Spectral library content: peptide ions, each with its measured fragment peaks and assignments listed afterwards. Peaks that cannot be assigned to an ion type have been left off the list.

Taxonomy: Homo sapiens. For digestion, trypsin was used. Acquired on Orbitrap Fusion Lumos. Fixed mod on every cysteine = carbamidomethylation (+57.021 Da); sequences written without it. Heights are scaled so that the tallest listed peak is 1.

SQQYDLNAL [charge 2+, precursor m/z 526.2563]
101.070|0.39 [immonium Q]
132.102|1.00 [y1]
136.075|0.90 [immonium Y]
203.139|0.76 [y2]
216.097|0.93 [b2]
327.125|0.15 [b3-NH3]
343.158|0.21 [DLN internal]
344.157|0.68 [b3]
407.156|0.45 [QYD internal]
507.218|0.45 [b4]
605.224|0.24 [b5-NH3]
622.246|0.97 [b5]
735.328|0.48 [b6]
832.340|0.36 [b7-NH3]
849.380|0.39 [b7]
920.415|0.26 [b8]
Est. probability: 0.99